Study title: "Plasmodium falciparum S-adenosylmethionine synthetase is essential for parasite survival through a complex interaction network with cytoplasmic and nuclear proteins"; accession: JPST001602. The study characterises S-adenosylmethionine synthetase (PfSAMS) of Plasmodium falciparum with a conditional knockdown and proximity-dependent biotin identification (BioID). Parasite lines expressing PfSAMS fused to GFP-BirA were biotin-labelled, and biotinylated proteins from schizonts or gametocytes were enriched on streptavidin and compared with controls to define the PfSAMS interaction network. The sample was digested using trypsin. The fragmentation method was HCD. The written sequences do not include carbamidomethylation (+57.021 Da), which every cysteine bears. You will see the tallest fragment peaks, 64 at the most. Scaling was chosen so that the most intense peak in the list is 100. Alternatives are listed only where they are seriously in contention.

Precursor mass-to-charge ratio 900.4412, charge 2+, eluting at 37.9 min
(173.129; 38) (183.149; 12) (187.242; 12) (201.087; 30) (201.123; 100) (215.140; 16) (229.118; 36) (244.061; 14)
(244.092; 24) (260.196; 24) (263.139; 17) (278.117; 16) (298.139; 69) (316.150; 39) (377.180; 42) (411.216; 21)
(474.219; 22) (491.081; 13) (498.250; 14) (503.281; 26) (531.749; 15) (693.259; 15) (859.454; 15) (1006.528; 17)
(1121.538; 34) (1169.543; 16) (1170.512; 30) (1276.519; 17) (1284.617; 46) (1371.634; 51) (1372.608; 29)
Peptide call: DLSLSYDFNELNEIK
Reliability: 99%
PTMs: none
Bond coverage: 9 of 14
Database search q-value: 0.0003
Observed mass: 1798.868 Da
Order not fixed by the main ion series: D1-L2, N9-L11, N12-E13, I14-K15
Peak assignments:
(173.129; 38)[none] (183.149; 12)[none] (187.242; 12)[none] (201.087; 30)[none] (201.123; 100)[a2] (215.140; 16)[none] (229.118; 36)[b2] (244.061; 14)[none]
(244.092; 24)[internal NE] (260.196; 24)[y2] (263.139; 17)[none] (278.117; 16)[none] (298.139; 69)[b3-H2O] (316.150; 39)[b3] (377.180; 42)[none] (411.216; 21)[b4-H2O]
(474.219; 22)[none] (491.081; 13)[none] (498.250; 14)[b5-H2O] (503.281; 26)[y4] (531.749; 15)[none] (693.259; 15)[none] (859.454; 15)[y7] (1006.528; 17)[y8]
(1121.538; 34)[y9] (1169.543; 16)[none] (1170.512; 30)[none] (1276.519; 17)[none] (1284.617; 46)[y10] (1371.634; 51)[y11] (1372.608; 29)[none]